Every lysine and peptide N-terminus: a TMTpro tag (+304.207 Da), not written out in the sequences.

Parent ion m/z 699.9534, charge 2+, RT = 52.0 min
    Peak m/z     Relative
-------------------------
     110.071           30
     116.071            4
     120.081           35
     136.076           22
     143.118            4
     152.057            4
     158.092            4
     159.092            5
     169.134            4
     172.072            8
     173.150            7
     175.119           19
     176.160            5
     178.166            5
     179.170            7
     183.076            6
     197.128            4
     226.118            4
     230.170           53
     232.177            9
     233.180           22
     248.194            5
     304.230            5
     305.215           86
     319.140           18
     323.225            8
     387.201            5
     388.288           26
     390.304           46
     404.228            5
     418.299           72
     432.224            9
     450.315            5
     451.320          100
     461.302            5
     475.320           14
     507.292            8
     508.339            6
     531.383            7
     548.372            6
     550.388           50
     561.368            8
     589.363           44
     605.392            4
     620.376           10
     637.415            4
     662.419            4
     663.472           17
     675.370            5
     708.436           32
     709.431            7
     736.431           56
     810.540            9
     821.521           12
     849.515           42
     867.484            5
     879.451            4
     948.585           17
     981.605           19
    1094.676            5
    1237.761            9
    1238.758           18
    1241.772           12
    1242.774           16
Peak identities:
451.32	y1+
550.39	y2+
663.47	y3+
810.54	y4+
981.61	y6+
418.30	b1+
475.32	b2+
589.36	b3+
736.43	b4+
849.52	b5+
948.59	b6+
390.30	a1+
561.37	a3+
708.44	a4+
821.52	a5+
172.07	int(GN)
319.14	int(GNF)
432.22	int(GNFI)
120.08	Imm-F
305.22	cleaved tag
First choice: IGNFIVK
Confidence: very strong, 99%
Could also be: n/a
Formula: C54[13C]14H113N11[15N]4O15; Monoisotopic mass: 1397.8892 Da; Mass error: +2.2 ppm; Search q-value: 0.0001; Species: Homo sapiens; Order not shown by the fragments: none

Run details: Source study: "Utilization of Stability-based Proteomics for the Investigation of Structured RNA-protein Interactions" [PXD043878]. Sample: Homo sapiens. Conditions of this sample: strain: LNCaP; material: nuclear lysate. The protease here was trypsin. Instrument used: Orbitrap Exploris 480. Fragmentation used: HCD.